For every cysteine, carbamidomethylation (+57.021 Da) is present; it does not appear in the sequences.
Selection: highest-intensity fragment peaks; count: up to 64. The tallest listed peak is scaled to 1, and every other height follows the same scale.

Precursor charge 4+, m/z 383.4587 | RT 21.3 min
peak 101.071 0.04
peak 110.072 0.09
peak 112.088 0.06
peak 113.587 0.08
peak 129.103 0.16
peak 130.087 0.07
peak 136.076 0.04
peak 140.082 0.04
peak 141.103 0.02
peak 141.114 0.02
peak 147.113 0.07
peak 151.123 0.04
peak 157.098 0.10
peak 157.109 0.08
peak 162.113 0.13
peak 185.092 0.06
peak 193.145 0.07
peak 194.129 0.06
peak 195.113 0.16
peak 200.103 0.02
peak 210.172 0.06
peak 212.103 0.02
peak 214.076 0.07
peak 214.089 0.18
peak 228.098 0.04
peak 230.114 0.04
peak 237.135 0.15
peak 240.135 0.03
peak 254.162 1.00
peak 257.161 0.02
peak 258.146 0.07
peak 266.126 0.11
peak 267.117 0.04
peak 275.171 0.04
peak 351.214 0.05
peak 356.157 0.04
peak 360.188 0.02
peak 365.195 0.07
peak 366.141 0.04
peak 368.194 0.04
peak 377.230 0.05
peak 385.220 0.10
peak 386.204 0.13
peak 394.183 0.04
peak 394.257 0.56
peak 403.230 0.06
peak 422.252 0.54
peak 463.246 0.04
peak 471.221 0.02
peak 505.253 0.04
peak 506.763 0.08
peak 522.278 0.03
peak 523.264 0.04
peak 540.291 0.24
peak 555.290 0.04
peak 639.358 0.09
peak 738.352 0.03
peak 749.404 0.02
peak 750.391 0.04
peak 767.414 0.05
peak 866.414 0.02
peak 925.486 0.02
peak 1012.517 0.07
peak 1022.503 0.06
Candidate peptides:
1. RPPAPSGTQVHQQK (99%)
Calculated mass: 1529.8063 Da
Error: -0.4 ppm
Intensity explained: 77%
Cleavages seen: 11 of 13
Taxon: Homo sapiens
What each peak is: b2 = 254.162 | a4 = 394.257 | b4 = 422.252 | y4 = 540.291 | int(PP) = 195.113 | y1-H2O = 129.103 | b2-NH3 = 237.135 | y3-NH3 = 386.204 | int(HQ) = 266.126 | y3-H2O = 385.220 | int(PS-CO) = 157.098 | H immonium = 110.072 | y5 = 639.358 | y9++ = 506.763 | y1 = 147.113 | y9 = 1012.517 | int(QVH) = 365.195 | y1-NH3 = 130.087 | y2-NH3 = 258.146 | y3 = 403.230 | R-NH3 immonium = 112.088 | int(PS) = 185.092 | b3 = 351.214 | y6 = 767.414 | y10++ = 555.290 | y6-NH3 = 750.391 | y8++ = 463.246 | y4-NH3 = 523.264 | Q immonium = 101.071 | int(TQ) = 230.114 | y2 = 275.171 | int(HQQ) = 394.183 | y4-H2O = 522.278 | y2-H2O = 257.161 | int(PSGTQ) = 471.221 | y8 = 925.486 | int(TQ-H2O) = 212.103

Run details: Antibody cross-linked to CNBr-activated Sepharose 4B, pull-down from membrane or nuclear extracts; target band excised from Coomassie-stained SDS-PAGE, in-gel digested; LC-MS/MS on Q Exactive or LTQ Orbitrap Velos. The sample: material: SDS-PAGE gel band of immunoprecipitate; treatment: immunoprecipitation with monoclonal antibody; extract: antibody pull-down, in-gel digest. The proteins had been digested by trypsin. The technique used to fragment the peptides was HCD.